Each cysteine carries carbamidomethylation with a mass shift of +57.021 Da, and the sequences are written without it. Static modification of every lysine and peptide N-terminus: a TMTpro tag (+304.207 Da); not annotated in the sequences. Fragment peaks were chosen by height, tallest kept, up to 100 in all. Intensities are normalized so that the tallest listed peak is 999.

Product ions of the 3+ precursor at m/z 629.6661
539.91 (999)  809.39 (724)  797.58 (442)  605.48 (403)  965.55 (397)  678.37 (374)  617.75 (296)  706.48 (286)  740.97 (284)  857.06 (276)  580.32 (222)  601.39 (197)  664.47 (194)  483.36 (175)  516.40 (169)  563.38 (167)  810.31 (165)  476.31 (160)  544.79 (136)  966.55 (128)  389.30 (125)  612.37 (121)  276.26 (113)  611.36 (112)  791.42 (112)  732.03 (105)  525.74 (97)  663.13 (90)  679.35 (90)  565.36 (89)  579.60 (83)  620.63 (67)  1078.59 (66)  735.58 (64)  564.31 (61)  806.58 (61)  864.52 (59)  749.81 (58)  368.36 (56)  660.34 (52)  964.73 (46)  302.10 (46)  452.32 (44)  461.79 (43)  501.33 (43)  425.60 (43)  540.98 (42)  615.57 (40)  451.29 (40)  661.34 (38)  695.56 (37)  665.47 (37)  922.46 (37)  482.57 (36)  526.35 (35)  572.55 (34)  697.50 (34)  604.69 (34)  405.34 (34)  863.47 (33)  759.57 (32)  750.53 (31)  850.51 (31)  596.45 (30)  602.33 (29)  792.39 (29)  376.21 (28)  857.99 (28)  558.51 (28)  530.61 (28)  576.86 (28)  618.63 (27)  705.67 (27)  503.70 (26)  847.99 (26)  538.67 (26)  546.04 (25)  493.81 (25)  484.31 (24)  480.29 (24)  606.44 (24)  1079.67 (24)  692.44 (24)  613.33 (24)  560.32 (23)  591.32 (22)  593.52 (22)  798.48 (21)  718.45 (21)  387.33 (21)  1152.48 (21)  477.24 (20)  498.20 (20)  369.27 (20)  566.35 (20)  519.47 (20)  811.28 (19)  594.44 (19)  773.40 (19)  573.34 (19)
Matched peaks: 276.26: y2 +TR, 389.30: y3 +L, 476.31: y4 +S, 563.38: y5 +S, 678.37: y6 +D, 809.39: y7 +M, 405.34: y7 2+, 922.46: y8 +I, 461.79: y8 2+, 1152.48: y10 +DD, 576.86: y10 2+, 612.37: y11 2+ +A, 452.32: b1 +F, 565.36: b2 +L, 664.47: b3 +V, 735.58: b4 +A, 850.51: b5 +D, 965.55: b6 +D, 483.36: b6 2+, 1078.59: b7 +I, 539.91: b7 2+, 605.48: b8 2+ +M, 663.13: b9 2+ +D, 706.48: b10 2+ +S, 857.06: b13 2+ +SLT, 660.34: y6-H2O, 791.42: y7-H2O, 740.97: b11-H2O 2+, 797.58: b12-H2O 2+, 477.24: y4 iso1, 564.31: y5 iso1, 566.35: b2 iso1, 665.47: b3 iso1, 679.35: y6 iso1, 810.31: y7 iso1, 966.55: b6 iso1, 1079.67: b7 iso1
Candidate: FLVADDIMDSSLTR 0.99
Matched intensity: 67%; Backbone bonds with an ion: 13 of 13; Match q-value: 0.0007; Source protein: Farnesyl pyrophosphate synthase (FDPS, P14324); Residues: 165-178; Species: Homo sapiens; Neutral mass: 1885.976 Da; Peptide ends: one end was not made by the enzyme; Stretches of unproven order: none

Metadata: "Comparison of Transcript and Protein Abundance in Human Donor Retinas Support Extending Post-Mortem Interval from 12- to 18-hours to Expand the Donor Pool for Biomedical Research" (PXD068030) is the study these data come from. Sampled organism(s): Homo sapiens. Sample details: material: retina (macular punch inferior to fovea); mixed in multiplex: post-mortem interval 12 h and 18 h, 7 donors; fraction: high pH fraction 26% acetonitrile. Proteolysis: trypsin. Acquired on Orbitrap Eclipse with CID. Low-resolution MS/MS; allow 0.5 m/z on fragment masses.